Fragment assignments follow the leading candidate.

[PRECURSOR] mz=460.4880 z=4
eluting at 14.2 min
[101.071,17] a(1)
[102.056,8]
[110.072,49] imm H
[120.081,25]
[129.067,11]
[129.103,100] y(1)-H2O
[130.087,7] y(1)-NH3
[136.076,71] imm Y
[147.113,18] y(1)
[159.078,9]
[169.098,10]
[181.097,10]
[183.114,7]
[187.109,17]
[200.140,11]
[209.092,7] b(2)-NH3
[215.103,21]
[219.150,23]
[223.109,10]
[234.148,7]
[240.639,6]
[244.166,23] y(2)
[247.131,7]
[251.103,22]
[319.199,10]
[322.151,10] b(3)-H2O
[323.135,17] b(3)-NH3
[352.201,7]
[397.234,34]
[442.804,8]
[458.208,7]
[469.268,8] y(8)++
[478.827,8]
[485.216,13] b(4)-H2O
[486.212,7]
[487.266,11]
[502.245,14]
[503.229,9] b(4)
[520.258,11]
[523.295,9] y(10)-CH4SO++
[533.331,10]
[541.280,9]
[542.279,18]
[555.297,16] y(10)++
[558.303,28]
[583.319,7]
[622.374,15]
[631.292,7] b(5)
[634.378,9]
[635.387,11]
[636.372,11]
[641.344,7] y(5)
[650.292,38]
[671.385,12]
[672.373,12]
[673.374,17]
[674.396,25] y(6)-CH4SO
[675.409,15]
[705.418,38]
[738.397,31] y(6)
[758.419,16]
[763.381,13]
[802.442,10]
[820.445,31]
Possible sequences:
#1 QPNYQVGDAKPLHM[+15.9949]PK: near certain, 99%
Modified residues: oxidation on M14 | Molecular formula: C81H127N23O24S | Calculated mass: 1837.9145 Da | Precursor mass error: +4.6 ppm | Share of listed intensity explained: 41% | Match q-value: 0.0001 | Precursor neutral mass: 1837.923 Da
Probably mixed in: VDATTITAK, 2+, precursor 460.26. Ions: b(2) 215.103, y(3) 319.199, y(5) 533.331, y(6) 634.378, y(7) 705.418, y(8) 820.445

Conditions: The sample was obtained from Saccharomyces cerevisiae. Digestion of the proteins employed trypsin. The fragmentation method was HCD.